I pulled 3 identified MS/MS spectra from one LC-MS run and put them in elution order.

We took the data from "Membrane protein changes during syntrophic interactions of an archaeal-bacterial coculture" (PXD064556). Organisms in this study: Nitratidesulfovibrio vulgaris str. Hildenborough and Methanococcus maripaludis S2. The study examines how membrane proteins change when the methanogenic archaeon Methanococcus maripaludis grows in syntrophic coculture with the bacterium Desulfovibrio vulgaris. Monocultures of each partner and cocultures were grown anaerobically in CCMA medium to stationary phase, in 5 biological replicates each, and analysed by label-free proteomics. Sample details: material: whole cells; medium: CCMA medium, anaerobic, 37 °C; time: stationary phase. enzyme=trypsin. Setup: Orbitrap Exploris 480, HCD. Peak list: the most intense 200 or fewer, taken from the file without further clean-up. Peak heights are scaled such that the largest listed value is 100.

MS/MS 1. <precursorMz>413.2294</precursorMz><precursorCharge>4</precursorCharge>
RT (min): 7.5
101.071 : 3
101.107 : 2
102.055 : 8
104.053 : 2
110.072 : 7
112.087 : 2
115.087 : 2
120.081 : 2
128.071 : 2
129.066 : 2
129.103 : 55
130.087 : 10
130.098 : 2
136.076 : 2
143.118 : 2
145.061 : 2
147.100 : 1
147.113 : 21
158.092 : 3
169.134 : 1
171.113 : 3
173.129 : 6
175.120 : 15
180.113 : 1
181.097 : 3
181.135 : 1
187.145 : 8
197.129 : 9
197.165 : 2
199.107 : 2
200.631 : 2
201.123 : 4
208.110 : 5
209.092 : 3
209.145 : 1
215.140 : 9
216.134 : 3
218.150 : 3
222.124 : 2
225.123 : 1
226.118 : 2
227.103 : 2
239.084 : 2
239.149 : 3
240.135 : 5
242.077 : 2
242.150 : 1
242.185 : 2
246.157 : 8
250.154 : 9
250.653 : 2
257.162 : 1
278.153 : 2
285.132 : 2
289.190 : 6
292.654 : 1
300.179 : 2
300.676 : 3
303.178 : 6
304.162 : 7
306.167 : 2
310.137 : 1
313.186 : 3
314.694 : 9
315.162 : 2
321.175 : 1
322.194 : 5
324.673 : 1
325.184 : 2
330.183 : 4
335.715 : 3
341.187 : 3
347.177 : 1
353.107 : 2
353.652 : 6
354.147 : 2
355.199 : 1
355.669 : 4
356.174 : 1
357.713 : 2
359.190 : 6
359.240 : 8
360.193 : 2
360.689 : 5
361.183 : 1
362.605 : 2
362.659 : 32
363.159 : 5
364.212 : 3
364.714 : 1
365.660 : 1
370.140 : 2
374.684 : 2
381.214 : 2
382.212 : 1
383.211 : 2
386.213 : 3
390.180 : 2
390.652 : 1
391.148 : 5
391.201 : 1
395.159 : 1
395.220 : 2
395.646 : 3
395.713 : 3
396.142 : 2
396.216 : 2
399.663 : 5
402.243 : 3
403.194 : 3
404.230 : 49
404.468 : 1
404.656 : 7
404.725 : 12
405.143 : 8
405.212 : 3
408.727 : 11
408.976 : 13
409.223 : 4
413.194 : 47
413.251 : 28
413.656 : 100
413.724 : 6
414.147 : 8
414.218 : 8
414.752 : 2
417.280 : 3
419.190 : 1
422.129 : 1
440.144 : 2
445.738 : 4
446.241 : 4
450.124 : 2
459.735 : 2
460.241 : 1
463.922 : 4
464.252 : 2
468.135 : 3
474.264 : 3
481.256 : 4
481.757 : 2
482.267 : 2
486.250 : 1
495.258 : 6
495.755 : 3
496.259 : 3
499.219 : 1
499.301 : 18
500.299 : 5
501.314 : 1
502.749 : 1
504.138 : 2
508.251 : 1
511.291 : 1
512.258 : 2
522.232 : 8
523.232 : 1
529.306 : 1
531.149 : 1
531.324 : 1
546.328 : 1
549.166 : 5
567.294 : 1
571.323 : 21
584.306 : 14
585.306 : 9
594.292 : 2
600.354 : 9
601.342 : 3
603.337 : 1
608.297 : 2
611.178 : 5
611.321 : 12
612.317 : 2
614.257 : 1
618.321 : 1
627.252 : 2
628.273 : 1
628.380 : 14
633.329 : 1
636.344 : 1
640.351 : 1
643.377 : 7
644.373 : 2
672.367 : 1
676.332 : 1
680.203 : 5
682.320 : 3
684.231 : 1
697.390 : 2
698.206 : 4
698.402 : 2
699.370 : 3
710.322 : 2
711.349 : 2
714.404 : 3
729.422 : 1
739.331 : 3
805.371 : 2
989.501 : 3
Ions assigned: y(1) +K (147.113) | y(2) +A (218.150) | y(3) +A (289.190) | y(4) +K (417.280) | y(4)^2+ (209.145) | y(5) +E (546.328) | y(6) +P (643.377) | y(6)^2+ (322.194) | y(7) +A (714.404) | y(7)^2+ (357.713) | y(10)^2+ +HGI (511.291) | b(5)^2+ (315.162) | y(1)-18 (129.103) | y(1)-17 (130.087) | y(2)-17 (201.123) | y(4)-17^2+ (200.631) | y(5)-17 (529.306) | y(6)-18^2+ (313.186) | y(7)-17 (697.390) | y(11)-17^2+ (567.294) | b(2)-18 (225.123) | b(4)-18 (482.267) | b(6)-18^2+ (374.684) | b(7)-18 (805.371) | b(7)-18^2+ (403.194) | b(8)-18^2+ (459.735) | b(9)-18 (989.501) | b(9)-18^2+ (495.258) | b(11)-18^2+ (608.297) | a(1) (102.055) | a(2) (215.140) | precursor-18^4+ (408.727) | precursor-17^4+ (408.976) | immonium K (101.107) | immonium H (110.072) | precursor-17^4+ isotope (409.223) | b(8)-18^2+ isotope (460.241) | b(9)-18^2+ isotope (495.755) | b(9)-18^2+ 2nd isotope (496.259)
First choice: EIEKEHGIAPEKAAK (prob. 0.90)
Modified residues: none | Chemical formula: C72H120N20O24 | Monoisotopic mass: 1648.8784 Da | Intensity explained: 21% | Bonds covered: 8 of 14

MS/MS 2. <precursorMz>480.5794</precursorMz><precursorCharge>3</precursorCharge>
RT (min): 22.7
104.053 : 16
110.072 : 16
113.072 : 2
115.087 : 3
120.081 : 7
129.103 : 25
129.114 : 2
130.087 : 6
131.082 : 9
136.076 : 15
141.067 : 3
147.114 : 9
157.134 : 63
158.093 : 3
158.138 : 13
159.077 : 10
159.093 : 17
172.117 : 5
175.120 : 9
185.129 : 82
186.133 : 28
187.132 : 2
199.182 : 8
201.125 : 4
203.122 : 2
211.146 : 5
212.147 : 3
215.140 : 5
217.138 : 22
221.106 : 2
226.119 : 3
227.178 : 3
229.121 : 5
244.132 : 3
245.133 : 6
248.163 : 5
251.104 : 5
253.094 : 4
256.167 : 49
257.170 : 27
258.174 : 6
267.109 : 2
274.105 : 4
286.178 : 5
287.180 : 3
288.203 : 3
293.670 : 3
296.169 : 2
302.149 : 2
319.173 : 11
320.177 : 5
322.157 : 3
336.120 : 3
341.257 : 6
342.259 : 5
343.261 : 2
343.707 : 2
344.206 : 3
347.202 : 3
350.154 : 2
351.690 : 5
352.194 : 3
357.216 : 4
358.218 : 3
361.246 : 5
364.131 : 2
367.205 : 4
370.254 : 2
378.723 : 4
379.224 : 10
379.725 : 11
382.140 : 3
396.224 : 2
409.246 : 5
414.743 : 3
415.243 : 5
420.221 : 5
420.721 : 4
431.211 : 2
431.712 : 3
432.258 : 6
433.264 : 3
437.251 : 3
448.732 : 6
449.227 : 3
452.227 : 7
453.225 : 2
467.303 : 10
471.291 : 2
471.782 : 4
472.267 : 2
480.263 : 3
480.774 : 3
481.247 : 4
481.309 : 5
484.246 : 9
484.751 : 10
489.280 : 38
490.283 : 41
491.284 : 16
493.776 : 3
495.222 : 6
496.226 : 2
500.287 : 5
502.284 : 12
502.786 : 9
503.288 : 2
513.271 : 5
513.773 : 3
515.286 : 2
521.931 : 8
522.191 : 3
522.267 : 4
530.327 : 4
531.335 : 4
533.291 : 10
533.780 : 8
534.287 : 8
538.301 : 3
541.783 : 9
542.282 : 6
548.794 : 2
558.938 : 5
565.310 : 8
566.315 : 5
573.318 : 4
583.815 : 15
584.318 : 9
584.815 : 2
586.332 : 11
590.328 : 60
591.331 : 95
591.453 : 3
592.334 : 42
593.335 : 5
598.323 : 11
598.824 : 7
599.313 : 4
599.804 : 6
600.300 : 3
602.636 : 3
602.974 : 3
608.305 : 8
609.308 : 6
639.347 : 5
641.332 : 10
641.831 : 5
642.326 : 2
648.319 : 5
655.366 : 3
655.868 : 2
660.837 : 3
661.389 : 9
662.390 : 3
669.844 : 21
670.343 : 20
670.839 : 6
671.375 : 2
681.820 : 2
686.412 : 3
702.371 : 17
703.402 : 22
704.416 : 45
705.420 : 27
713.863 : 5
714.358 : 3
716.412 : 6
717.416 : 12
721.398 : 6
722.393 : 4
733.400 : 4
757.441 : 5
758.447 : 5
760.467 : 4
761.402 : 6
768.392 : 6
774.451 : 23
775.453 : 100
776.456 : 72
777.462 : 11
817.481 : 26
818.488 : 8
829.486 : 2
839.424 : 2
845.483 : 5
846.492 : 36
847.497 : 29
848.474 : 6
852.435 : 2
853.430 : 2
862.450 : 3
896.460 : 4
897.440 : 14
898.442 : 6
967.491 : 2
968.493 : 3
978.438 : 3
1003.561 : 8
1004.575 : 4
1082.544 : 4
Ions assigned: y(1) +K (147.114) | y(2) +T (248.163) | y(3) +L (361.246) | y(5) +GD (533.291) | y(6) +K (661.389) | y(7) +V (760.467) | y(8) +G (817.481) | y(8)^2+ (409.246) | y(9) +W (1003.561) | y(9)^2+ (502.284) | y(10)^2+ +Y (583.815) | y(11)^2+ +D (641.332) | y(12)^2+ +G (669.844) | b(2) +TG (159.077) | b(3) +D (274.105) | y(1)-18 (129.103) | y(1)-17 (130.087) | y(5)-18 (515.286) | y(9)-17^2+ (493.776) | y(12)-18^2+ (660.837) | b(2)-18 (141.067) | a(2) (131.082) | immonium Y (136.076) | immonium W (159.093) | y(9)^2+ isotope (502.786) | y(9)^2+ 2nd isotope (503.288) | y(10)^2+ isotope (584.318) | y(10)^2+ 2nd isotope (584.815) | y(11)^2+ isotope (641.831) | y(6) isotope (662.390) | y(12)^2+ isotope (670.343) | y(12)^2+ 2nd isotope (670.839) | y(8) isotope (818.488)
First choice: TGDYWGVKGDLTK (prob. 0.90)
Modified residues: none | Chemical formula: C65H98N16O21 | Monoisotopic mass: 1438.7092 Da | Intensity explained: 15% | Bonds covered: 11 of 12
Looks chimeric with: LAALTGLGSR [z=2] - y(1) (175.120) | b(2) (185.129) | b(3) (256.167) | y(3) (319.173) | y(4) (432.258) | y(5) (489.280) | y(6) (590.328) | y(8) (774.451) | y(9) (845.483)

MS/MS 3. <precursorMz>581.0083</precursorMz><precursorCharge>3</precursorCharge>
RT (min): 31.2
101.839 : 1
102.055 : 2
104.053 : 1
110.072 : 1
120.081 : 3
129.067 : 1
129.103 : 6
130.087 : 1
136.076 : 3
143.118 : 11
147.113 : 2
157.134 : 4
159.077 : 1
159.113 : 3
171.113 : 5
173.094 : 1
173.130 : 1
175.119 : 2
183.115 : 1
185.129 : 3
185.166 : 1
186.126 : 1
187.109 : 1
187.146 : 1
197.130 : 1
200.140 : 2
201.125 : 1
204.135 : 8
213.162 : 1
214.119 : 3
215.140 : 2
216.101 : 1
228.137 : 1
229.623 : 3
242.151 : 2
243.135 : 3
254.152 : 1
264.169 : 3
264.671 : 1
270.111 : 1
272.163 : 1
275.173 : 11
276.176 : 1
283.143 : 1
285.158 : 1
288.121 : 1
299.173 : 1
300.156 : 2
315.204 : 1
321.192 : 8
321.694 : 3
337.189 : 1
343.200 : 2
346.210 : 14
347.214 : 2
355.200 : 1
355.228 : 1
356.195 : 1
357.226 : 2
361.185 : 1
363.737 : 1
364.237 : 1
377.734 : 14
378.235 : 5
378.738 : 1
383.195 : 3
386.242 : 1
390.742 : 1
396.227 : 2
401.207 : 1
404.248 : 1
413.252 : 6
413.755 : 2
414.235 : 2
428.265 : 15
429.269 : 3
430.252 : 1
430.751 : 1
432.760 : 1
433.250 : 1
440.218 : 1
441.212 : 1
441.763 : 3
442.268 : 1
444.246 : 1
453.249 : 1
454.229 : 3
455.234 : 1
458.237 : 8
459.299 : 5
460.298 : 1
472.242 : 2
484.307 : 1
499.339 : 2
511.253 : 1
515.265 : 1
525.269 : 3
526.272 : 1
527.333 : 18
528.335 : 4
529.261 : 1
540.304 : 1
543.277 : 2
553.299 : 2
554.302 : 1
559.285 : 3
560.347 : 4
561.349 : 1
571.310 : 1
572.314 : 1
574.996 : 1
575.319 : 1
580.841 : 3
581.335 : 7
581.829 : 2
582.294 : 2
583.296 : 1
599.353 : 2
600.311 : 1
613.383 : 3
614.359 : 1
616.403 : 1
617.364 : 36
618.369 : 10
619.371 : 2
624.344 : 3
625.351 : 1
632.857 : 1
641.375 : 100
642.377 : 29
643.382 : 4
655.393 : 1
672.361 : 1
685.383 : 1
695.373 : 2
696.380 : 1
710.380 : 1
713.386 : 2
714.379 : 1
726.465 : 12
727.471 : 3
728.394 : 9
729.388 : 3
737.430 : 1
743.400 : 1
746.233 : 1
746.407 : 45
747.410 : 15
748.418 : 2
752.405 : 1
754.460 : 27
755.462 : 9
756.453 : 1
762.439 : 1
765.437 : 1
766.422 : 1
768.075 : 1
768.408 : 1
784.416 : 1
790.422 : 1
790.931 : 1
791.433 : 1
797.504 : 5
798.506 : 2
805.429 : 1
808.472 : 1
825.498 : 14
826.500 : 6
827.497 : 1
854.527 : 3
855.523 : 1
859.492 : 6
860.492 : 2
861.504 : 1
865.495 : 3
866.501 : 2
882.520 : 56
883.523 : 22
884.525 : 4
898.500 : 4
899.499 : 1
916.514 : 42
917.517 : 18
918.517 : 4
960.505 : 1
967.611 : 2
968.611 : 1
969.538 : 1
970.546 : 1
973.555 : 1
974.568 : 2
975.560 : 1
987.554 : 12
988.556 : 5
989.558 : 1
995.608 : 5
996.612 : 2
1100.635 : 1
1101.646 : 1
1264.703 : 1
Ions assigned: y(1) +K (147.113) | y(2) +G (204.135) | y(3) +A (275.173) | y(4) +A (346.210) | y(5) +L (459.299) | y(6) +T (560.347) | y(7) +G (617.364) | y(8) +E (746.407) | y(9) +I (859.492) | y(9)^2+ (430.252) | y(10) +G (916.514) | y(11) +A (987.554) | y(12) +L (1100.635) | b(3) +RTV (357.226) | b(4) +A (428.265) | b(5) +V (527.333) | b(5)^2+ (264.169) | b(6) +N (641.375) | b(6)^2+ (321.192) | b(7) +L (754.460) | b(7)^2+ (377.734) | b(8) +A (825.498) | b(8)^2+ (413.252) | b(9) +G (882.520) | b(9)^2+ (441.763) | b(10) +I (995.608) | y(1)-18 (129.103) | y(1)-17 (130.087) | y(2)-18 (186.126) | y(2)-17 (187.109) | y(6)-17^2+ (272.163) | y(7)-18 (599.353) | y(8)-18 (728.394) | y(8)-17 (729.388) | y(10)-18 (898.500) | y(11)-18 (969.538) | b(6)-17 (624.344) | b(7)-17 (737.430) | b(8)-17 (808.472) | b(8)-18^2+ (404.248) | b(9)-17 (865.495) | b(9)-18^2+ (432.760) | b(9)-17^2+ (433.250) | b(13)-18 (1264.703) | b(13)-18^2+ (632.857) | a(5) (499.339) | a(6) (613.383) | a(7) (726.465) | a(8) (797.504) | a(9) (854.527) | a(10) (967.611) | int(AG) (129.067) | int(VA-28) (143.118) | int(LA-28) (157.134) | int(GT) (159.077) | int(VA) (171.113) | int(TV-28) (173.130) | int(TV-18) (183.115) | int(LA) (185.129) | int(TL-28) (187.146) | int(TL-18) (197.130) | int(NL-28) (200.140) | int(TV) (201.125) | int(VN) (214.119) | int(TL) (215.140) | int(NL) (228.137) | int(LAG) (242.151) | int(IE) (243.135) | int(EGT-18) (270.111) | int(AVN) (285.158) | int(EGT) (288.121) | int(NLA) (299.173) | int(GIE) (300.156) | int(GTLA) (343.200) | int(NLAG) (356.195) | int(IEGT) (401.207) | immonium E (102.055) | b(5)^2+ isotope (264.671) | y(3) isotope (276.176) | b(6)^2+ isotope (321.694) | y(4) isotope (347.214) | b(7)^2+ isotope (378.235) | b(7)^2+ 2nd isotope (378.738) | b(8)^2+ isotope (413.755) | b(4) isotope (429.269) | y(9)^2+ isotope (430.751) | b(9)^2+ isotope (442.268) | y(5) isotope (460.298) | b(5) isotope (528.335) | y(6) isotope (561.349) | y(7) isotope (618.369) | y(7) 2nd isotope (619.371) | b(6)-17 isotope (625.351) | b(6) isotope (642.377) | b(6) 2nd isotope (643.382) | a(7) isotope (727.471) | y(8) isotope (747.410) | y(8) 2nd isotope (748.418) | b(7) isotope (755.462) | a(8) isotope (798.506) | b(8) isotope (826.500) | b(8) 2nd isotope (827.497) | a(9) isotope (855.523) | y(9) isotope (860.492) | b(9)-17 isotope (866.501) | b(9) isotope (883.523) | b(9) 2nd isotope (884.525) | y(10)-18 isotope (899.499) | y(10) isotope (917.517) | y(10) 2nd isotope (918.517) | a(10) isotope (968.611) | y(11)-18 isotope (970.546) | y(11) isotope (988.556) | y(11) 2nd isotope (989.558) | b(10) isotope (996.612) | y(12) isotope (1101.646)
First choice: RTVAVNLAGIEGTLAAGK (prob. 0.99)
Modified residues: none | Chemical formula: C75H133N23O24 | Monoisotopic mass: 1739.9894 Da | Intensity explained: 86% | Bonds covered: 15 of 17